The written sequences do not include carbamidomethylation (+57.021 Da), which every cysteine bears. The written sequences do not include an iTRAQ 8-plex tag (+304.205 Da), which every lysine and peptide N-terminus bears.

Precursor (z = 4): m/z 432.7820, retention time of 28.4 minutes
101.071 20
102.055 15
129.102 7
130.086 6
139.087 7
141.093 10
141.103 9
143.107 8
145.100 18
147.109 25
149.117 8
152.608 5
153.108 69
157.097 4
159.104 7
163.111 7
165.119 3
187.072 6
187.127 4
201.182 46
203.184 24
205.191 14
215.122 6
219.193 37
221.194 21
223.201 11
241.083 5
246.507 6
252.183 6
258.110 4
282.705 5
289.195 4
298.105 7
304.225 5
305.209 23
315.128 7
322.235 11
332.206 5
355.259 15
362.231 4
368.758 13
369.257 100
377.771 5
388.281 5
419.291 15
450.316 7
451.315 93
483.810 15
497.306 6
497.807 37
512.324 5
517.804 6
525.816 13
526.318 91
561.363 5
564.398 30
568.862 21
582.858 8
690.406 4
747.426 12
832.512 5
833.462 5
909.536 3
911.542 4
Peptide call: KQEGLLK
Confidence: 0.98
Not ruled out: none close
Monoisotopic mass: 1727.1073 Da
Backbone bonds with an ion: 5 of 6
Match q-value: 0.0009
Measured neutral mass: 1727.099 Da
Annotated peaks: 451.315 = y1; 564.398 = y2; 282.705 = y2(2+); 369.257 = b1(2+); 497.807 = b3(2+); 526.318 = b4(2+); 582.858 = b5(2+); 517.804 = b4-NH3(2+); 315.128 = internal QEG; 101.071 = Imm-Q; 102.055 = Imm-E; 305.209 = whole tag

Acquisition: The specimen is from Capra hircus. The sample: strain: Anhui white goat; material: ovary; itraq mix: prepubertal and pubertal ovaries. The protease used was trypsin. The mass spectrometer was Q Exactive HF.